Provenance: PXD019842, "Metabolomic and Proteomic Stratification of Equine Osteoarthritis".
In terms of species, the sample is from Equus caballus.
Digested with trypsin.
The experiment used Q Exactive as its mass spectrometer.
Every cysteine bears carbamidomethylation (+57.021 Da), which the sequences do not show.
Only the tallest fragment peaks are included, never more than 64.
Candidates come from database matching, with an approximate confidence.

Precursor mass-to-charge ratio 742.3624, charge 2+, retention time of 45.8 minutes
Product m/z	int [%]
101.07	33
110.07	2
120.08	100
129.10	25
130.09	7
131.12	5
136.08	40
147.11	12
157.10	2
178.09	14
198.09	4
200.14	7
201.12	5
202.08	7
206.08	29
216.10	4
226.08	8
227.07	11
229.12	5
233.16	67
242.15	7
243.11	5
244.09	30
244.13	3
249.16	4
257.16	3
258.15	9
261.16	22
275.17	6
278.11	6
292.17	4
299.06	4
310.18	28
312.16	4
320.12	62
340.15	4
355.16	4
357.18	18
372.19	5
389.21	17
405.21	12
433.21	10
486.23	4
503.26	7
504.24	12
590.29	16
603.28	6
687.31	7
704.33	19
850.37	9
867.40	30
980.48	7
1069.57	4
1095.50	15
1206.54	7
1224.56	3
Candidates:
  FLQDIYNSNNQK, 99%
Mods: none; Chemical formula: C65H98N18O22; Monoisotopic mass: 1482.7103 Da; Precursor error: -0.0 ppm; Share of listed intensity explained: 71%; Bond coverage: 10 of 11; Protein: Fibrinogen gamma chain (FGG, F6W2Y1); Location: 135-146; Taxon: Equus caballus; Precursor neutral mass: 1482.710 Da; Residues whose order the peaks leave open: F1-L2
Ion assignments:
| m/z | ion |
|---|---|
| 147.11 | y1 |
| 275.17 | y2 |
| 503.26 | y4 |
| 590.29 | y5 |
| 704.33 | y6 |
| 867.40 | y7 |
| 980.48 | y8 |
| 261.16 | b2 |
| 389.21 | b3 |
| 504.24 | b4 |
| 1095.50 | b9 |
| 129.10 | y1-H2O |
| 130.09 | y1-NH3 |
| 257.16 | y2-H2O |
| 258.15 | y2-NH3 |
| 687.31 | y6-NH3 |
| 850.37 | y7-NH3 |
| 1206.54 | y10-NH3 |
| 603.28 | y10-H2O 2+ |
| 372.19 | b3-NH3 |
| 486.23 | b4-H2O |
| 233.16 | a2 |
| 201.12 | internal-DI-CO |
| 202.08 | internal-NS |
| 216.10 | internal-QD-CO |
| 229.12 | internal-DI |
| 242.15 | internal-LQ |
| 243.11 | internal-NQ |
| 244.09 | internal-QD |
| 278.11 | internal-YN |
| 357.18 | internal-LQD |
| 101.07 | immonium Q |
| 120.08 | immonium F |
| 136.08 | immonium Y |